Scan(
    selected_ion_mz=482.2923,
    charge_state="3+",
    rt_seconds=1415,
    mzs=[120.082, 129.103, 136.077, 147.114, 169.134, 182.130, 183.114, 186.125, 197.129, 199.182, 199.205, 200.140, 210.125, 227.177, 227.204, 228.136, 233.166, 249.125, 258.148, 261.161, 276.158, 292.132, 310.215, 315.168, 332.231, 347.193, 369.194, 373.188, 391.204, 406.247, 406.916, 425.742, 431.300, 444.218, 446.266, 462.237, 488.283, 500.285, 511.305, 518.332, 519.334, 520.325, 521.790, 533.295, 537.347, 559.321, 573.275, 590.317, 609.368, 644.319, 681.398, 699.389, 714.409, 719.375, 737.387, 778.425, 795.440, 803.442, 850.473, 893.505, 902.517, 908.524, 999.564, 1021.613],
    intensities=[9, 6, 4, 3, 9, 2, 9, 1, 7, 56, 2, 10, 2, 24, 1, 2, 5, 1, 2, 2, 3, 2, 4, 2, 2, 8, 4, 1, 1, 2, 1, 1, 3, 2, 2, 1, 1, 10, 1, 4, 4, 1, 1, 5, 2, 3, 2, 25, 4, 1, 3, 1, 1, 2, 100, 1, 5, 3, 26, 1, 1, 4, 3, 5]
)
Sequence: QVPVLINYSVGKK
Confidence: 90%
Molecular formula: C67H113N17O18
Calculated monoisotopic mass: 1443.8449 Da
Error: +7.0 ppm
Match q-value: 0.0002
Source protein: DNA methylase (C3Y92_05970, A0A4V0YQM4)
Location: 338-350
Neutral mass: 1443.855 Da
Matched peaks:
  129.103 y1-H2O
  136.077 imm. Y
  147.114 y1
  200.140 a2
  210.125 b2-H2O
  228.136 b2
  332.231 y3
  406.247 b4-H2O
  431.300 y4
  511.305 y9++
  518.332 y5
  519.334 b5-H2O
  537.347 b5
  609.368 y11++
  681.398 y6
  795.440 y7
  908.524 y8
  1021.613 y9

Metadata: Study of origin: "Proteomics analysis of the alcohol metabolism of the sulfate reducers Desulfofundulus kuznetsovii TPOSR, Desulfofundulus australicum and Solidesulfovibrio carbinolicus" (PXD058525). Experimental condition: material: cells; genotype: wild type; treatment: electron donor: ethanol; dose: 20 mM; medium: sulfate basal medium with cobalt and vitamin B12; time: mid-exponential phase. Enzyme used for proteolysis: trypsin. Acquisition: HCD on Orbitrap Exploris 480.